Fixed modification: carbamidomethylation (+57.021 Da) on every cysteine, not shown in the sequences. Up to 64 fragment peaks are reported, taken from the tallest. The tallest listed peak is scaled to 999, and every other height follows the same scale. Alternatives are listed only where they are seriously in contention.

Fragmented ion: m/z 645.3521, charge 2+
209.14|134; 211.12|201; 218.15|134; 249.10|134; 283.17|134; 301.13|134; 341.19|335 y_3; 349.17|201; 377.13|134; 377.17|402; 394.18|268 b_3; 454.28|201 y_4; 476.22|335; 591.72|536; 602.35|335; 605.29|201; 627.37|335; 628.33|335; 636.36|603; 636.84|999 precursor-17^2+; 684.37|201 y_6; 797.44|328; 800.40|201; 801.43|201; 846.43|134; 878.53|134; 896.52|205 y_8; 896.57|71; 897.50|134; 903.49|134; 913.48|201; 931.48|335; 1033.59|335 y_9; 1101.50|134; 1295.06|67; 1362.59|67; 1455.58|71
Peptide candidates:
1) QQHVIETLHGK	near certain
PTMs: none
Formula: C56H92N18O17
Theoretical neutral mass: 1288.6888 Da
Precursor error: +0.7 ppm
Explained intensity: 28%
Bond coverage: 5 of 10

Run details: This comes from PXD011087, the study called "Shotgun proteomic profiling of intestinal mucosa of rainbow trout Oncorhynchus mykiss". The sample originates from Oncorhynchus mykiss. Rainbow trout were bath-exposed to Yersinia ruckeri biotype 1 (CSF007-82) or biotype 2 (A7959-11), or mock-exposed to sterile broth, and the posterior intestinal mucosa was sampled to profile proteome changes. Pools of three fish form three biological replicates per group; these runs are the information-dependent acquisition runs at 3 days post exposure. Sample details: material: posterior intestinal mucosa; treatment: mock exposure (sterile tryptic soya broth); time: 3 days post exposure; extract: FASP tryptic digest. The digestion used trypsin. Mass spectrometer: TripleTOF 5600.